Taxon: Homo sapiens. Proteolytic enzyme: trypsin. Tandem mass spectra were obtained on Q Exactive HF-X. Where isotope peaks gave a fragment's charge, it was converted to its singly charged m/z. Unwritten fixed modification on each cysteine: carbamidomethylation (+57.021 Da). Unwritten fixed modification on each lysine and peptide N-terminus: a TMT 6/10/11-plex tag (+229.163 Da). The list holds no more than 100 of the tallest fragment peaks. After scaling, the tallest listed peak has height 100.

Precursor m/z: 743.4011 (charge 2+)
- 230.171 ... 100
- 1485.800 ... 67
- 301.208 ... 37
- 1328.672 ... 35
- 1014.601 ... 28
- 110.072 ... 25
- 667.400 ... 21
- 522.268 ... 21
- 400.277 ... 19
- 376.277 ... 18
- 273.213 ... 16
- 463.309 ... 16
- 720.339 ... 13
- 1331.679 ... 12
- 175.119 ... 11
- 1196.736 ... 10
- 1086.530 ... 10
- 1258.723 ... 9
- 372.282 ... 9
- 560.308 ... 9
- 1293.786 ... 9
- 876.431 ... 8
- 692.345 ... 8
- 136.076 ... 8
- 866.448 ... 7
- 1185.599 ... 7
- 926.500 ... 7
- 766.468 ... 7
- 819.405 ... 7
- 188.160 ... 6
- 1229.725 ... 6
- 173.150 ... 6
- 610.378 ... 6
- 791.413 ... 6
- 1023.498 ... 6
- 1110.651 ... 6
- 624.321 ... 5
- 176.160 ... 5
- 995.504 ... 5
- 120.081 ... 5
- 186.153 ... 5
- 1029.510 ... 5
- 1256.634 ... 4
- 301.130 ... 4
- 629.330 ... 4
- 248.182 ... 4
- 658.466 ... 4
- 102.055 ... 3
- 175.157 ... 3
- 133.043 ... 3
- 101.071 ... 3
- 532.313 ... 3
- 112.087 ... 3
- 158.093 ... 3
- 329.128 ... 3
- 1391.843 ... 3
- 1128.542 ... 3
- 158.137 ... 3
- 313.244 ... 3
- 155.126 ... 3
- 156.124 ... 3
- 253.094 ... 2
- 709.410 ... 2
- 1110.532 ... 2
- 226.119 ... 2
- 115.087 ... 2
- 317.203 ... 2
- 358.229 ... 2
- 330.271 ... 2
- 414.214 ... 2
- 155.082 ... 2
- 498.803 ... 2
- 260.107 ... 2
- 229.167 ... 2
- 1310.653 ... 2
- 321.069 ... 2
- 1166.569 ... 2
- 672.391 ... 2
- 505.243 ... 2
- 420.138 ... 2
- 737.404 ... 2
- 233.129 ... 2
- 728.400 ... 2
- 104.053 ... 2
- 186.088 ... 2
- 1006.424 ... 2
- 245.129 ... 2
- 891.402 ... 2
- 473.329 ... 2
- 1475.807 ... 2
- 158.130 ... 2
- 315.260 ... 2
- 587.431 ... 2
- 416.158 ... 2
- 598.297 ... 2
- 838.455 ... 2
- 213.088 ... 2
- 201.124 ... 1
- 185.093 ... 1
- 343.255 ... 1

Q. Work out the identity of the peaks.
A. {"intact tag": 230.17, "precursor": 1485.80, "b1": 301.21, "y4": 667.40, "b2": 400.28, "y1": 376.28, "a1": 273.21, "y2": 463.31, "b4": 720.34, "y7": 1086.53, "a2": 372.28, "b3": 560.31, "b6": 876.43, "a4": 692.35, "y8": 1185.60, "y6": 926.50, "y5": 766.47, "b5": 819.41, "y3": 610.38, "a5": 791.41, "b7": 1023.50, "a7": 995.50, "imm. F": 120.08, "imm. C(cam)": 133.04, "a3": 532.31, "b8": 1110.53, "VCC internal": 420.14}

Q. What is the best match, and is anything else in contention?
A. AVCCVGFSK (99%)